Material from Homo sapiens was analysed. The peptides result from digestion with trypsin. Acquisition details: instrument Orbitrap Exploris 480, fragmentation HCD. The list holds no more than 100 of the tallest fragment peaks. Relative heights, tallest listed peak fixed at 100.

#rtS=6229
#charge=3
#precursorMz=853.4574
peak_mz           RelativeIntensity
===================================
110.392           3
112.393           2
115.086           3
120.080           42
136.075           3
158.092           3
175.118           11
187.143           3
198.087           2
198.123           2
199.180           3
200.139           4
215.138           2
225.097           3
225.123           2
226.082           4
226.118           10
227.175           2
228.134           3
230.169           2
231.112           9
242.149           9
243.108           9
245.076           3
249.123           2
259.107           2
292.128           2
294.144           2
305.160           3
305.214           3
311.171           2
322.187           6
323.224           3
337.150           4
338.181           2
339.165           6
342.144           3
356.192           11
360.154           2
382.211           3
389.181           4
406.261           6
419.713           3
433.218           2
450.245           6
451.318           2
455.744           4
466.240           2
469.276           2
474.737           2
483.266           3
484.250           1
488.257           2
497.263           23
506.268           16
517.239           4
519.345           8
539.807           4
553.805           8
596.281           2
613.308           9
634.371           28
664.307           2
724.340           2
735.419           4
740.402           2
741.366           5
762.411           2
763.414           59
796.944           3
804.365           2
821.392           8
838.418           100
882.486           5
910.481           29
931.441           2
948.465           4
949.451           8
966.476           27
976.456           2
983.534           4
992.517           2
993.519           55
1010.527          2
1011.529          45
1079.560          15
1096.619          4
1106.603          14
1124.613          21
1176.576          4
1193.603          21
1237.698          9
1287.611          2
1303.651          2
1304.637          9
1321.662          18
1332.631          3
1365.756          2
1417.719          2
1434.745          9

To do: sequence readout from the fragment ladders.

The precursor m/z of 853.4574 at charge 3+ translates to a neutral mass of 2557.350 Da.

With water plus a proton (19.018) as the starting point, the y ladder from the C-terminus reads:
y1 175.118: +156.100 = R
y2 322.187: +147.069 = F
y3 450.245: +128.058 = Q
y4 613.308: +163.063 = Y
y5 741.366: +128.058 = Q
y6 838.418: +97.052 = P
y7 966.476: +128.058 = Q
y8 1079.560: +113.084 = L/I
y9 1193.603: +114.043 = N
y10 1321.662: +128.059 = Q
y11 1434.745: +113.083 = L/I
From: last y ion; to: whole peptide (MH+); difference: 1123.61 = a gap, not read here

b-ion ladder, read starting at the N-terminus, from a single proton (1.007):
b1 406.261: +405.254 = T with the terminal +304.21
b2 519.345: +113.084 = L/I
b3 634.371: +115.026 = D
b4 763.414: +129.043 = E
b5 910.481: +147.067 = F
b6 1011.529: +101.048 = T
b7 1124.613: +113.084 = L/I
b8 1237.698: +113.085 = L/I
b9 1365.756: +128.058 = Q

Record: peptide (tmtpro)-TLDEFTIIQNLQPQYQFR, matched; mass 2557.350 Da, calculated. Note that the steps do not separate L from I.

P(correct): 0.99
Fragment annotation: 120.080 is imm(F); 136.075 is imm(Y); 158.092 is y1-NH3+; 175.118 is y1+; 187.143 is int. TI-CO; 198.123 is int. QP-CO; 199.180 is int. II-CO; 200.139 is int. NL-CO; 215.138 is int. TI; 226.118 is int. QP; 227.175 is int. II; 228.134 is int. NL; 231.112 is int. FT-H2O; 242.149 is int. IQ; 243.108 is int. QN; 245.076 is int. DE; 249.123 is int. FT; 292.128 is int. QY; 305.160 is y2-NH3+; 305.214 is intact tag; 322.187 is y2+; 356.192 is int. IQN; 389.181 is int. PQY; 406.261 is b1+; 419.713 is y6++; 433.218 is y3-NH3+; 450.245 is y3+; 469.276 is int. IIQN; 484.250 is int. QNLQ; 517.239 is int. QPQY; 519.345 is b2+; 596.281 is y4-NH3+; 613.308 is y4+; 634.371 is b3+; 664.307 is int. PQYQF; 724.340 is y5-NH3+; 735.419 is a4+; 741.366 is y5+; 763.414 is b4+; 821.392 is y6-NH3+; 838.418 is y6+; 882.486 is a5+; 910.481 is b5+; 949.451 is y7-NH3+; 966.476 is y7+; 983.534 is a6+; 993.519 is b6-H2O+; 1011.529 is b6+; 1079.560 is y8+; 1096.619 is a7+; 1106.603 is b7-H2O+; 1124.613 is b7+; 1176.576 is y9-NH3+; 1193.603 is y9+; 1237.698 is b8+; 1304.637 is y10-NH3+; 1321.662 is y10+; 1365.756 is b9+; 1417.719 is y11-NH3+; 1434.745 is y11+